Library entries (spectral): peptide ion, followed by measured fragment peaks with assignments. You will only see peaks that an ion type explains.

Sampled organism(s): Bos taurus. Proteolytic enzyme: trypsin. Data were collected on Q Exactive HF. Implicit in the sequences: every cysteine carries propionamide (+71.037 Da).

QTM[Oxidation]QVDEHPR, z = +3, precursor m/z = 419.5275
101.0707,24% (a1)
102.0553,13% (E immonium)
110.0713,53% (H immonium)
158.0923,13% (y1-NH3)
175.1185,82% (y1)
205.1182,18% (y3²⁺)
212.1022,14% (b2-H2O)
249.0969,20% (internal EH-H2O)
260.6338,33% (y4-H2O²⁺)
267.1053,9% (internal EH)
269.6392,29% (y4²⁺)
272.1713,100% (y2)
327.1534,22% (y5²⁺)
409.2280,25% (y3)
413.5225,32% (parent-H2O³⁺)
431.7124,23% (y7-H2O²⁺)
432.2044,40% (y7-NH3²⁺)
487.1982,11% (b4-H2O)
538.2717,19% (y4)
653.2971,34% (y5)
701.2864,14% (b6-H2O)
752.3661,11% (y6)
Reliability: 0.99